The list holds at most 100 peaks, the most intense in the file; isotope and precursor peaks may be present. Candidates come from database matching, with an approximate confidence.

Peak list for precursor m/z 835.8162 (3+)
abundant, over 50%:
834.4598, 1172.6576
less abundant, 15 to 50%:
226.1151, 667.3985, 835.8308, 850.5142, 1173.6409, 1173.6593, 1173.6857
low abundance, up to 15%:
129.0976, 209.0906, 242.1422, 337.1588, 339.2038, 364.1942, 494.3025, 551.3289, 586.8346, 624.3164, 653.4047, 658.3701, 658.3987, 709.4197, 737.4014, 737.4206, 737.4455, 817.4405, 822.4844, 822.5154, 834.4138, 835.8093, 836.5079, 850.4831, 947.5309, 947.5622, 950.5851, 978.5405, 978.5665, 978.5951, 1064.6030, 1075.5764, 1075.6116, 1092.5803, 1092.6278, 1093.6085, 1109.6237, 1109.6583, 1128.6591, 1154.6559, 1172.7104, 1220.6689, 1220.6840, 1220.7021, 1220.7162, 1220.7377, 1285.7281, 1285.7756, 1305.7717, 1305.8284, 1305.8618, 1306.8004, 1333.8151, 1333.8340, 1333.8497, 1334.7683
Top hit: (pyro)-QRLLGWIQNKLPQLPITNFSR - secure
Monoisotopic mass: 2504.4016 Da; Precursor mass error: +10.0 ppm; Share of listed intensity explained: 35%; Bonds covered: 11 of 20; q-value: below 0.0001; Organism: Homo sapiens
Labelled peaks: 339.2038 is int. LPQ | 364.1942 is b3-NH3 | 494.3025 is b4 | 551.3289 is b5 | 586.8346 is y10++ | 624.3164 is y5 | 658.3701 is b11-H2O++ | 667.3985 is b11++ | 737.4014 is b6 | 835.8093 is p+++ | 850.4831 is b7 | 947.5309 is y8 | 978.5405 is b8 | 1064.6030 is a9 | 1075.5764 is y9 | 1092.5803 is b9 | 1172.6576 is y10 | 1173.6593 is y10 iso1 | 1220.6840 is b10 | 1285.7281 is y11

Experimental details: Sampled organism(s): Homo sapiens. Sample conditions: strain: TIG-120; material: dermal fibroblast cells. Peptides were generated by digestion with trypsin. Instrument | TripleTOF 5600.